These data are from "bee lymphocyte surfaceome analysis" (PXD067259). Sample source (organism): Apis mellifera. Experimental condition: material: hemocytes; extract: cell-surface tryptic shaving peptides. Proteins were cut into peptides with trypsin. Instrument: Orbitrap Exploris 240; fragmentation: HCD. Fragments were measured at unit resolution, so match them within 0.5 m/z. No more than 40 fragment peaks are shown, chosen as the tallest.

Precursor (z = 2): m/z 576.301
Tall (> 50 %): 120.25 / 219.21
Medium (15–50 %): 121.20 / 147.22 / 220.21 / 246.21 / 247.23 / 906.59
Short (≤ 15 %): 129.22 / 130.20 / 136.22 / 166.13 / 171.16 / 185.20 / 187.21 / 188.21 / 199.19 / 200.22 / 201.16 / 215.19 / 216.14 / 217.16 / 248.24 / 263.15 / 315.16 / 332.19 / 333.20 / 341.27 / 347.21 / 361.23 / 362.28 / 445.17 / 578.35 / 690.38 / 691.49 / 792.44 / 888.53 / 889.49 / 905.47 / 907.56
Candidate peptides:
#1 FVNTLSEDVK (0.99)
Modifications: none
Chemical formula: C51H82N12O18
Theoretical neutral mass: 1150.5870 Da
Matched intensity: 38%
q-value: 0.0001
Protein: Mesencephalic astrocyte-derived neurotrophic factor homolog (552645, A0A7M7RB56)
Protein positions: 37-46
Observed mass: 1150.587 Da
Stretches of unproven order: F1-V2, N3-T4, L5-D8
Marked peaks: 147.22 y1 | 246.21 y2 | 690.38 y6 | 905.47 y8 | 247.23 b2 | 906.59 b8 | 129.22 y1-H2O | 445.17 b4-NH3 | 889.49 b8-NH3 | 219.21 a2 | 907.56 b8+i